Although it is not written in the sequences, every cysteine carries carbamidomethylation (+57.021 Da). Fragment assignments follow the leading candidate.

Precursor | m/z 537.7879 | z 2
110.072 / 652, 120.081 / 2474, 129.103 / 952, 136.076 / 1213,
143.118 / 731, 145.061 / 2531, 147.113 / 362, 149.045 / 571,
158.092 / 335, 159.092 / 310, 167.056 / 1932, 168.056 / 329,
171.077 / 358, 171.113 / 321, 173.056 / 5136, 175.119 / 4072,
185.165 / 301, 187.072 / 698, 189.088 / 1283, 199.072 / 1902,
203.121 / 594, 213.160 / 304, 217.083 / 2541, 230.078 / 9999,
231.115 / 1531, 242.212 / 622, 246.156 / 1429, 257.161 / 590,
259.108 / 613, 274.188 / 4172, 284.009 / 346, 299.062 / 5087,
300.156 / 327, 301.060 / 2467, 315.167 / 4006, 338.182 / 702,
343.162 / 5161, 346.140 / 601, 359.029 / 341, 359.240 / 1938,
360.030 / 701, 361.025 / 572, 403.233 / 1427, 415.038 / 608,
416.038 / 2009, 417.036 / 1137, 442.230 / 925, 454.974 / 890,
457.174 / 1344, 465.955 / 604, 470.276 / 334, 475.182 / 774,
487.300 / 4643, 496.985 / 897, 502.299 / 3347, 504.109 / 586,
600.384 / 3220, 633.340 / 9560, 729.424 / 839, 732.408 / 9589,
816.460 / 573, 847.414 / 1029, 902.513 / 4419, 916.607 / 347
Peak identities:
internal-GL-CO	143.12
a1	145.06
y1-NH3	158.09
internal-GL	171.11
b1	173.06
y1	175.12
internal-LV-CO	185.17
internal-VM-CO	203.12
internal-LV	213.16
b2	230.08
internal-VM	231.12
y2-NH3	257.16
y2	274.19
a3	315.17
b3	343.16
y3	403.23
b4	442.23
y4	502.30
y5	633.34
y6	732.41
y8	902.51
Shortlist: {"(+43.01)-EGLVMVEVR": "firm, 99%"}
Modified residues: carbamylation on the N-terminus
Elemental formula: C45H79N13O15S
Calculated monoisotopic mass: 1073.5539 Da
Organism: Homo sapiens
Precursor neutral mass: 1073.561 Da
Order not shown by the fragments: none

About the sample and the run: The specimen is from Homo sapiens. Sample details: strain: HEK293T; material: cells; method: Q Exactive, data-dependent MS/MS. Enzyme: trypsin. The peptide ions were fragmented by HCD.